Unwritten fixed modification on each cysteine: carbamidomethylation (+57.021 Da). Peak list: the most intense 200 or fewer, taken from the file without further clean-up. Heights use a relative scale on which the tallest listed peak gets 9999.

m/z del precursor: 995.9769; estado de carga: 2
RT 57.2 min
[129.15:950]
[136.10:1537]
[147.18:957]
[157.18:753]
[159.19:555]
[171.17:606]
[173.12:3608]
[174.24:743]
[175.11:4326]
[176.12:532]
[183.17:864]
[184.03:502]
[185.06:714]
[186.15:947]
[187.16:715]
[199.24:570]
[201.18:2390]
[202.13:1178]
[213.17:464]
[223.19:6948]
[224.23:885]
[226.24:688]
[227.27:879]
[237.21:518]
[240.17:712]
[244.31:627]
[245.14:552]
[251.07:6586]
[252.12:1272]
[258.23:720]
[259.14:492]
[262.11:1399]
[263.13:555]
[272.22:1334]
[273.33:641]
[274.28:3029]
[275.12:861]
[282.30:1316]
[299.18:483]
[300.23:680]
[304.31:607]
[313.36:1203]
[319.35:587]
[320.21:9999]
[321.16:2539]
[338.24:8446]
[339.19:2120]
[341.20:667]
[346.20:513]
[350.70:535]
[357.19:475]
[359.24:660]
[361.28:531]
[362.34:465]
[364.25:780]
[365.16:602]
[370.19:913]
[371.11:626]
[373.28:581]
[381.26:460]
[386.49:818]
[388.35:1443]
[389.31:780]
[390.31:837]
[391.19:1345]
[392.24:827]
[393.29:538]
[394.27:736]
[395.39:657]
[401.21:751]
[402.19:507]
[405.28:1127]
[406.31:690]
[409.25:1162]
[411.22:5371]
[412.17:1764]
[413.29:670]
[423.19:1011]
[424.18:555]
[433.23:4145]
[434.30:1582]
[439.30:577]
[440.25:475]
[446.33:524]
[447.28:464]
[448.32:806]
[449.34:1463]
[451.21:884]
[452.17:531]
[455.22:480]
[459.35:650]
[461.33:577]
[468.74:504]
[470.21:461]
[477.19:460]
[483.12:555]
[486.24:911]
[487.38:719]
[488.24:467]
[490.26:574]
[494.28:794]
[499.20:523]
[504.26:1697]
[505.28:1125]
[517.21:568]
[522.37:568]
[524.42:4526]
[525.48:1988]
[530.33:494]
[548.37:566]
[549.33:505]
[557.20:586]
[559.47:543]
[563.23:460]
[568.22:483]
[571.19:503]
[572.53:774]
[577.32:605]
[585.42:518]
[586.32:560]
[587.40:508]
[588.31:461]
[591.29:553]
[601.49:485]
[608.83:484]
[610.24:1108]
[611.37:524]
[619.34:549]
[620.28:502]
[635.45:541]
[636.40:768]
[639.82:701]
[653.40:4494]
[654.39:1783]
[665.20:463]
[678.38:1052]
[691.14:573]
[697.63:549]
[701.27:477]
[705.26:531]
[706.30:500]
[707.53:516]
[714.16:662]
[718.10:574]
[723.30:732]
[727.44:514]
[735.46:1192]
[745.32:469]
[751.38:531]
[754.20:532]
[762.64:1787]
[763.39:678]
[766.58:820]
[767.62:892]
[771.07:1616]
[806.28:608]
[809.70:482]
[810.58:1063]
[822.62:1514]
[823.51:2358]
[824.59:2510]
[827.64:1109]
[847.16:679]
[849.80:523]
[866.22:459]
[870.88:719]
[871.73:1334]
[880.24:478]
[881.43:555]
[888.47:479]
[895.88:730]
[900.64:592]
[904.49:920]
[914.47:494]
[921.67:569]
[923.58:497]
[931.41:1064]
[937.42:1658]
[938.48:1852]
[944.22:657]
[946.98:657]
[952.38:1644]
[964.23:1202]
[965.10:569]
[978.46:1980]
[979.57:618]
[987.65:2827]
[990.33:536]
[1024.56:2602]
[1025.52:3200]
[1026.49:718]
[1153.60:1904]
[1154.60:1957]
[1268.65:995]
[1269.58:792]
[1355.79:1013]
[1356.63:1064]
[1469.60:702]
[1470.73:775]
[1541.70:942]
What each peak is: y1 (175.11) | y2 (274.28) | y3 (411.22) | y4 (524.42) | y5 (653.40) | y6 (766.58) | y7 (823.51) | y8 (937.42) | y9 (1024.56) | y10 (1153.60) | y11 (1268.65) | y12 (1355.79) | y12²⁺ (678.38) | y13²⁺ (735.46) | y14²⁺ (771.07) | y15²⁺ (827.64) | y17²⁺ (952.38) | b2 (251.07) | b3 (338.24) | b4 (451.21) | b5 (522.37) | b7 (723.30) | y3-NH3 (394.27) | b3-H2O (320.21) | b4-H2O (433.23) | b5-H2O (504.26) | b6-NH3 (619.34) | b7-H2O (705.26) | a2 (223.19) | a4 (423.19) | a5 (494.28) | immonium Y (136.10) | y3+i (412.17) | b4-H2O+i (434.30) | y4+i (525.48) | y5+i (654.39) | y11+i (1269.58) | y12+i (1356.63)
Assignment: SYSIANSDESNGIELHVR (almost certain, 99%)
Mods: none
Precursor error: +0.0 ppm
Bonds covered: 17 of 17
Order not shown by the fragments: none

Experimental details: Taxonomy: Salmonella phage SPN3US. Sample details: material: cells; medium: M9CA medium with glucose. The sample was digested using trypsin. Note that the instrument was Orbitrap Fusion Lumos. The fragment scans are low resolution (about ±0.5 m/z).